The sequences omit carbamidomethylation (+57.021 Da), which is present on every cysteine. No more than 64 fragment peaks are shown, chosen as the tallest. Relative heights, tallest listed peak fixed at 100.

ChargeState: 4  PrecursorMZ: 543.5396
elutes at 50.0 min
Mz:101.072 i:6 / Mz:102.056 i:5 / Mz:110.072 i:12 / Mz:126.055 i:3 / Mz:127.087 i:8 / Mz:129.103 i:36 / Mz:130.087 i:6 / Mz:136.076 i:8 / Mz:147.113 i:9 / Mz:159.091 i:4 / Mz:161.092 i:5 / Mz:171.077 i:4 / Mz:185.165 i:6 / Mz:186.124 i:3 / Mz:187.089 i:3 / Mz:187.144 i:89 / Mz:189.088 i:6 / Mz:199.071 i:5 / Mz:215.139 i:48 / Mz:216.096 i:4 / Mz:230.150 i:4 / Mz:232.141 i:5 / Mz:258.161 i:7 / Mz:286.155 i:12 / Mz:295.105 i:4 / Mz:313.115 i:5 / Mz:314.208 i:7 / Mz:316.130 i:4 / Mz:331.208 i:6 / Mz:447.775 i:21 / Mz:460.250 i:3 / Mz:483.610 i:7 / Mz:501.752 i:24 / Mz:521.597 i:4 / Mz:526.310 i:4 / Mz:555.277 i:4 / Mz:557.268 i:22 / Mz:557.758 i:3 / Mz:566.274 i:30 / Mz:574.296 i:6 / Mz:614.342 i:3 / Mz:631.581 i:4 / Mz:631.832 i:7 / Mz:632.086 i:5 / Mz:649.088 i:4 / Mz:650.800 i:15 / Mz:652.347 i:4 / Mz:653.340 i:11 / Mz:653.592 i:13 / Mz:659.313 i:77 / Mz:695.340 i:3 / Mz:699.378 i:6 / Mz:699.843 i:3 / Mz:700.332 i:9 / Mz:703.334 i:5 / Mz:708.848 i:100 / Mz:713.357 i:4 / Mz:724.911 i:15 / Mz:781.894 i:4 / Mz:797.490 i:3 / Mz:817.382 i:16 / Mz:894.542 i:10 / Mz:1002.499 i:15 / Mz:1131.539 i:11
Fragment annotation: y1 +K = 147.113, y8 = 797.490, y9 +P = 894.542, y9++ = 447.775, y15++ = 724.911, y15+++ = 483.610, y16+++ +K = 526.310, y18+++ +YT = 614.342, y1-H2O = 129.103, y1-NH3 = 130.087, y2-H2O = 186.124, b2-H2O = 199.071, b3-H2O = 313.115, b11-NH3 = 1131.539, b11-NH3++ = 566.274, a1 = 102.056, a2 = 189.088, Y immonium = 136.076
Peptide: ESNYTKPGGTLEPPVKTPAGK
Estimated confidence: 0.90
Precursor error: +1.1 ppm
Share of listed intensity explained: 23%
Bond coverage: 6 of 20
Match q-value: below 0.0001
Protein match: Deaminated glutathione amidase (Nit1, Q8VDK1)
Protein positions: 173-193
Species: Mus musculus
Neutral mass: 2170.129 Da
Further peaks fit a co-eluting peptide: TIVWEGKNENEVGR/3 at m/z 544.28, with b2 = 215.139, y2 = 232.141, b3 = 314.208, y3 = 331.208, y4 = 460.250, y5 = 574.296, y6 = 703.334, y7 = 817.382, y9 = 1002.499

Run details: Sample: Mus musculus. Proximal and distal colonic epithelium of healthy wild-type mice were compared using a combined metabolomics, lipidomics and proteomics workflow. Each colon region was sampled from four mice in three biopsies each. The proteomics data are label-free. Enzyme used for proteolysis: trypsin. The fragmentation method was HCD, and the measurements were made on Q Exactive HF-X.